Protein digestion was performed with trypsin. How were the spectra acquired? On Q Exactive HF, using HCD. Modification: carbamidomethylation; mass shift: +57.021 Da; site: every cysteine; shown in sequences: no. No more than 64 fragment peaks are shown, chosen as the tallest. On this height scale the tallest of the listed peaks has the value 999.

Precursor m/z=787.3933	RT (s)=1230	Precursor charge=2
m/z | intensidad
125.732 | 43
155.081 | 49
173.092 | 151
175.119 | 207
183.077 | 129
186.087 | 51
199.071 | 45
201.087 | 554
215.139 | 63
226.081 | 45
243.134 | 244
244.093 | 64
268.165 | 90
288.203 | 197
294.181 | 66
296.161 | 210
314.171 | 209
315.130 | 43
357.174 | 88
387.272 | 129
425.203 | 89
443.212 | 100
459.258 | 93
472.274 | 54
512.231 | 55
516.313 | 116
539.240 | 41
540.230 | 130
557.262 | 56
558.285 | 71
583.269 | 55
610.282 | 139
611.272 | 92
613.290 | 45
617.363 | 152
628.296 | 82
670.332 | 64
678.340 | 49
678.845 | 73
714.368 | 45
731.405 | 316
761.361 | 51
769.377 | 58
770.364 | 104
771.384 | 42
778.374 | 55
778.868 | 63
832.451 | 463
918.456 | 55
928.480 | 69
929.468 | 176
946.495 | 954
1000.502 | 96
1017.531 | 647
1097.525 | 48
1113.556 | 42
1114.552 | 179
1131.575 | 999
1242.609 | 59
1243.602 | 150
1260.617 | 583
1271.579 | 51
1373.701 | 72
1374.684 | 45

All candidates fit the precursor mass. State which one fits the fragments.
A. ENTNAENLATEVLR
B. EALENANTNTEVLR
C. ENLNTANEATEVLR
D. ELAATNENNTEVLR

Answer: B, EALENANTNTEVLR. b and y ions matched: 6 for A, 17 for B, 7 for C and 9 for D.

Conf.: near certain
Peaks accounted for:
mz,ion
173.09,a_2
175.12,y_1
183.08,b_2-H2O
186.09,int. NA
201.09,b_2
215.14,int. LE-CO
226.08,int. EN-H2O
243.13,int. LE
244.09,int. EN
288.20,y_2
296.16,b_3-H2O
314.17,b_3
315.13,int. ENA
357.17,int. LEN
387.27,y_3
425.20,b_4-H2O
443.21,b_4
516.31,y_4
540.23,b_5-NH3
557.26,b_5
610.28,b_6-H2O
611.27,b_6-NH3
617.36,y_5
628.30,b_6
678.85,y_12-NH3++
731.41,y_6
832.45,y_7
928.48,y_8-H2O
929.47,y_8-NH3
946.50,y_8
1000.50,y_9-NH3
1017.53,y_9
1113.56,y_10-H2O
1114.55,y_10-NH3
1131.58,y_10
1242.61,y_11-H2O
1243.60,y_11-NH3
1260.62,y_11
1373.70,y_12